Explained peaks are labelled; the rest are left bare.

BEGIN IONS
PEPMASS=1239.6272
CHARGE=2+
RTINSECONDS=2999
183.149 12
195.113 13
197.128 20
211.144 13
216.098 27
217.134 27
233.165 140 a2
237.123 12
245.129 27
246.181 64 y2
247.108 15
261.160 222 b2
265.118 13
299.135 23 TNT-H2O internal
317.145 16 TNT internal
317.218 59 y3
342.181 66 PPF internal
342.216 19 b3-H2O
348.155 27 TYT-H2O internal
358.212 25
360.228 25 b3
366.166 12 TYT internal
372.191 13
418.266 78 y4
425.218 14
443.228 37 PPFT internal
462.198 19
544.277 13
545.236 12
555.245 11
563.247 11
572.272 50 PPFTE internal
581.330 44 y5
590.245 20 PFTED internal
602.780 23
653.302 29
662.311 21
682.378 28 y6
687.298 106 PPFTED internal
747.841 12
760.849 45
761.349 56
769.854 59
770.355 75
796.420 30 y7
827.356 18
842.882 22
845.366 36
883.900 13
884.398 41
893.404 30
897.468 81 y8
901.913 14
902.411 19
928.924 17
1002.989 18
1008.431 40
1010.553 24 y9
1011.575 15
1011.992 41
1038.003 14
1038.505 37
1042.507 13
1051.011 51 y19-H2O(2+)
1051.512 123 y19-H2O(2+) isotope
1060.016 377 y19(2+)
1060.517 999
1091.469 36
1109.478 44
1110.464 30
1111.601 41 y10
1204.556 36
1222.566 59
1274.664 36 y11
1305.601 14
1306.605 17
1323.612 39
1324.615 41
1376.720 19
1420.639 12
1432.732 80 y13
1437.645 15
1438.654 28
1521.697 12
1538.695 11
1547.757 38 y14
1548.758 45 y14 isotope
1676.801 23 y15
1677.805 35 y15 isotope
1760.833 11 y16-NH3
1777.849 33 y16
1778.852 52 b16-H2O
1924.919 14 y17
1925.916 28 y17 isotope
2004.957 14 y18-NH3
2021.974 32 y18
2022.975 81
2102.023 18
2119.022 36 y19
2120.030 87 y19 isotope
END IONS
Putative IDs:
1. LFVPPFTEDGTYTITNTYTAVK - 99%
Elemental formula: C116H172N24O36; Monoisotopic mass: 2477.2366 Da; Precursor mass error: +1.3 ppm; Explained intensity: 48%; Cleavages seen: 18 of 21; Protein's organism: Methanothermobacter thermautotrophicus; Residues the ladder does not order: L1-F2, G10-T11, V21-K22

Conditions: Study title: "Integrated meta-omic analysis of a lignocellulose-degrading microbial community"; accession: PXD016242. The sample: organism: SEM1b microbial consortium (Ruminiclostridium thermocellum, Coprothermobacter proteolyticus, Methanothermobacter thermautotrophicus and others); material: cells from culture; medium: spruce cellulose medium; time: 13 h. Digested with trypsin. Recorded with HCD fragmentation (instrument: Q Exactive).